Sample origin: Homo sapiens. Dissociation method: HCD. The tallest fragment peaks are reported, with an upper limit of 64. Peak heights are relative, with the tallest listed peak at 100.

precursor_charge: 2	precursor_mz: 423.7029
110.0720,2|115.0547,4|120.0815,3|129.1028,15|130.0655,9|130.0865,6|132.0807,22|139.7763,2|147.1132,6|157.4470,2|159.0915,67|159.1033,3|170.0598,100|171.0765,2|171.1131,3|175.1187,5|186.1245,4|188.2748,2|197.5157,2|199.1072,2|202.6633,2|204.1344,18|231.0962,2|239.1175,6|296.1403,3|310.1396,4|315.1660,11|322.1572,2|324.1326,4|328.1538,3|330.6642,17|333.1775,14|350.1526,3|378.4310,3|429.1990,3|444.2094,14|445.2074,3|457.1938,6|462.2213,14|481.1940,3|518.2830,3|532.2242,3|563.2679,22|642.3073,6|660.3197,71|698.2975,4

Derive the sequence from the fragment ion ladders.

Precursor m/z = 423.7029, charge = 2+, neutral mass = 845.391 Da.

y series read C-terminus first; origin at water plus a proton (19.018):
y1 147.1132: +128.0954 = K
y2 204.1344: +57.0212 = G
y3 333.1775: +129.0431 = E
y4 462.2213: +129.0438 = E
y5 563.2679: +101.0466 = T
y6 660.3197: +97.0518 = P
Subtracting the last y ion from MH+: 186.08 = W

The spectrum matches WPTEEGK, whose calculated mass is 845.392 Da.

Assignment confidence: 99%
Peak annotations:
y6 660.3197
W immonium 159.0915
y5 563.2679
y2 204.1344
y6 2+ 330.6642
y1-H2O 129.1028
y4 462.2213
y3 333.1775
y4-H2O 444.2094
y3-H2O 315.1660
y6-H2O 642.3073
y1 147.1132
y1-NH3 130.0865
PTEE internal 457.1938
y2-H2O 186.1245
PTE-H2O internal 310.1396
PTE internal 328.1538
PT-CO internal 171.1131
PT internal 199.1072
TE internal 231.0962